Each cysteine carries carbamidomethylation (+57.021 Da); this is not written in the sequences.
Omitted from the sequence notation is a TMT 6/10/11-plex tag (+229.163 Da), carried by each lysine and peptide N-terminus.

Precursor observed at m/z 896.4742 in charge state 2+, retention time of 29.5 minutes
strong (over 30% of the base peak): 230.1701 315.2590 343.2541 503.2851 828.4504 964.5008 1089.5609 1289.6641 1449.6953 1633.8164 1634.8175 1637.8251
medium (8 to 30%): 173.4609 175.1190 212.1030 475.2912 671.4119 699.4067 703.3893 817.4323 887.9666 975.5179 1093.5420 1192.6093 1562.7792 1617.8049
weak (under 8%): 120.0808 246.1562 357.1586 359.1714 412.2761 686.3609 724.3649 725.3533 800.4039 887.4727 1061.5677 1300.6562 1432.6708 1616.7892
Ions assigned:
175.1190  y1 +R
246.1562  y2 +A
703.3893  y6
817.4323  y7 +N
964.5008  y8 +F
1093.5420  y9 +E
1192.6093  y10 +V
1289.6641  y11 +P
1449.6953  y12 +C
725.3533  y12^2+
343.2541  b1 +I
503.2851  b2 +C
699.4067  b4 +PV
828.4504  b5 +E
975.5179  b6 +F
1089.5609  b7 +N
1300.6562  b9 +PN
686.3609  y6-NH3
800.4039  y7-NH3
1432.6708  y12-NH3
315.2590  a1
475.2912  a2
671.4119  a4
1061.5677  a7
887.4727  precursor-H2O^2+
887.9666  precursor-NH3^2+
212.1030  NP internal
357.1586  CPV internal
359.1714  FNP internal
120.0808  immonium F
230.1701  whole tag
Rank 1: ICPVEFNPNFVAR
P(correct): 99%
Molecular formula: C79[13C]4H127N20[15N]O21S; Monoisotopic mass: 1790.9341 Da; Mass error: -0.1 ppm; Matched intensity: 81%; Protein match: Multifunctional methyltransferase subunit TRM112-like protein (TRMT112, Q9UI30); Location: 32-44; Taxon: Homo sapiens; Neutral mass: 1790.934 Da

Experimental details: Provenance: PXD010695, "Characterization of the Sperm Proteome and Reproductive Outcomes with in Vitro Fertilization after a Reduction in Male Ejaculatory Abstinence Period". Sample species: Homo sapiens. Conditions of this sample: material: sperm from semen; clinical group: normal. Peptides were generated by digestion with trypsin. Spectra were recorded on Orbitrap Fusion using HCD fragmentation.